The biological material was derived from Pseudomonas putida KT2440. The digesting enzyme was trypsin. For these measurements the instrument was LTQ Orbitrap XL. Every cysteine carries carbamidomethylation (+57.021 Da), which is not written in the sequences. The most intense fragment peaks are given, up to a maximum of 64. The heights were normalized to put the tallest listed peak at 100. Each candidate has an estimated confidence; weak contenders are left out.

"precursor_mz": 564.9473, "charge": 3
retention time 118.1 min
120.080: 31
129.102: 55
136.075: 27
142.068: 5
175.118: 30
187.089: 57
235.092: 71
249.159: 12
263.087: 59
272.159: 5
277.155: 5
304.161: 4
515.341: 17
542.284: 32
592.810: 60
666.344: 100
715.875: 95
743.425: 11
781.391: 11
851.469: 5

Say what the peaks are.
175.118 y1, 515.341 y4, 542.284 y10++, 592.810 y11++, 666.344 y12++, 715.875 y13++, 781.391 y14++, 263.087 b2, 235.092 a2, 120.080 imm F

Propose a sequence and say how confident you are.
MMVFTGNANPDLARR
Posterior probability: 0.99
Alternatives: n/a